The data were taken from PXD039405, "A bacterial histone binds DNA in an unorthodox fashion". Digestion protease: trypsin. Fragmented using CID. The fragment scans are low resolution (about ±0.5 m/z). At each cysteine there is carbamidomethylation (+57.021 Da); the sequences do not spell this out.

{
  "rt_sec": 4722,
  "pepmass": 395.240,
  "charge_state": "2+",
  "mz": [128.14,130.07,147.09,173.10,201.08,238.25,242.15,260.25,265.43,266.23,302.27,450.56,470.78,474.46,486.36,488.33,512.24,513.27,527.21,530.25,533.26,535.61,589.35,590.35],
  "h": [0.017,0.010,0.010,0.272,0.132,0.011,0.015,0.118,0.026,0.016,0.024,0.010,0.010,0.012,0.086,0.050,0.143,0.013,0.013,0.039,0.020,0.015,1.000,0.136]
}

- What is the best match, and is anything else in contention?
  SITLDIK
Confidence in the match: 85%
Lower-ranked matches: LSTVELK - 10%
More than one sequence is compatible with the scan.

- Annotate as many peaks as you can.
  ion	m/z
y1	147.09
a2	173.10
b2	201.08
y2	260.25
b3	302.27
y4	488.33
b5-H2O	512.24
b5-H2O 13C	513.27
b5	530.25
y5	589.35
y5 13C	590.35

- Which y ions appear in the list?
  y1, y2, y4 and y5.

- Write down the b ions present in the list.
  b2, b3 and b5.

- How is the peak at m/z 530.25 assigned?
  m/z 530.25: b5, the first 5 residues (SITLD), charge 1+.